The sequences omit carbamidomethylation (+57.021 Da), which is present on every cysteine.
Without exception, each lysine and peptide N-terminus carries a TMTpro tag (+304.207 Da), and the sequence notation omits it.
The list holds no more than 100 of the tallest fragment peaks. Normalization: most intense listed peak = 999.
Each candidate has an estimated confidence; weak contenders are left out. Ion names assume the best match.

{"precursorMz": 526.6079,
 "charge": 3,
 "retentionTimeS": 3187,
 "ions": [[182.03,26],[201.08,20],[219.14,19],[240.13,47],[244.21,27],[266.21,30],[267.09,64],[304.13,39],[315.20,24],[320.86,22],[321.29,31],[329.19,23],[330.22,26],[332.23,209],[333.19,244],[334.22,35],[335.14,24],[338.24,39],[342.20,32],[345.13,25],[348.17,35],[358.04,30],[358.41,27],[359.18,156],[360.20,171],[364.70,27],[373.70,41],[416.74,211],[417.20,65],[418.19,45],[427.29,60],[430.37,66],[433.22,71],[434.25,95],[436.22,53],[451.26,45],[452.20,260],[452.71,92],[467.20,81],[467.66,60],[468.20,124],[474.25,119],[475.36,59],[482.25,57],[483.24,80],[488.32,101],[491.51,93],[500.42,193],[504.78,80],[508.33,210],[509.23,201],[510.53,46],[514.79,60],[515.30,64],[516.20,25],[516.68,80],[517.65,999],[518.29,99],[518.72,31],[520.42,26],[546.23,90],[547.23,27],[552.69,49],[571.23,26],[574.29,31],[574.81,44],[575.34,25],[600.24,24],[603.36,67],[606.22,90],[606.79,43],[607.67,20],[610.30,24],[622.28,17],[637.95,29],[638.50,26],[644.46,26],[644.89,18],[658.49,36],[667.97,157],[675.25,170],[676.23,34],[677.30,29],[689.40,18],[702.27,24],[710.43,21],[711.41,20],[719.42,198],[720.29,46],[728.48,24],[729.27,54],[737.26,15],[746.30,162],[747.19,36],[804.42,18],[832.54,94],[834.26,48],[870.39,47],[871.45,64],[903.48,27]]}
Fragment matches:
304.13: y2
360.20: b4^2
373.70: y6^2
416.74: b5^2
452.20: b6^2
546.23: y4
547.23: y4+i
675.25: y5
676.23: y5+i
719.42: b4
720.29: b4+i
746.30: y6
747.19: y6+i
832.54: b5
903.48: b6
Call: AVDEIAEQNER
Certainty: 0.90
Formula: C59[13C]7H109N17[15N]2O25
Calculated monoisotopic mass: 1576.8018 Da
Precursor error: +0.1 ppm
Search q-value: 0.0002
Protein: Carbohydrate kinase, FGGY (KY5_7963, A0A291QMN3)

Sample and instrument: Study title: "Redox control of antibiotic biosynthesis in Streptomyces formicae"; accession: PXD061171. The sample was prepared from Streptomyces formicae. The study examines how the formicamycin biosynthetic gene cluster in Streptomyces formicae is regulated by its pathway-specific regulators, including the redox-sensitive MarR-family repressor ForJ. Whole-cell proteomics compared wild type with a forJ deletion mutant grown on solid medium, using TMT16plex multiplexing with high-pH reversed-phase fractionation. Experimental condition: material: whole-cell biomass; medium: SFM agar; time: 5 days growth. Proteolytic enzyme: trypsin. Mass spectrometer Orbitrap Eclipse, fragmentation CID. Low-resolution MS/MS; allow 0.5 m/z on fragment masses.